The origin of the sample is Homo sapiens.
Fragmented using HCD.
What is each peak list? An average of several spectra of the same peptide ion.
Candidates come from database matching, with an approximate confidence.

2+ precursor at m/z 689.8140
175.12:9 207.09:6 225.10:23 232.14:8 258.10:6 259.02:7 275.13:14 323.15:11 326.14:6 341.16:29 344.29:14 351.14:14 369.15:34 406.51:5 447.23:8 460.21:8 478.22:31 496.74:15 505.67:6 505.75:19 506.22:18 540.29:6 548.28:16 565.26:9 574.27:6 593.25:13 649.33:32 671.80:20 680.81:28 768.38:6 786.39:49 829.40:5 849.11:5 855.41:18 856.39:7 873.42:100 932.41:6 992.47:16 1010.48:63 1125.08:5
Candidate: SGSHHSHTTSQGR, confident
Matched intensity: 84% | Backbone bonds with an ion: 8 of 12 | Protein: Filaggrin (FLG, P20930) | Species: Homo sapiens | Stretches of unproven order: S1-H4, S10-Q11
What each peak is:
873.42 y8
1010.48 y9
786.39 y7
369.15 b4
649.33 y6
478.22 a5
341.16 a4
680.81 p-H2O++
225.10 int SH
505.75 y9++
506.22 b5
855.41 y8-H2O
992.47 y9-H2O
548.28 y5
496.74 y9-H2O++
351.14 b4-H2O
275.13 int HH
593.25 b6
175.12 y1
565.26 a6
232.14 y2
447.23 y4
856.39 y8-NH3
932.41 b9
768.38 y7-H2O
207.09 int SH-H2O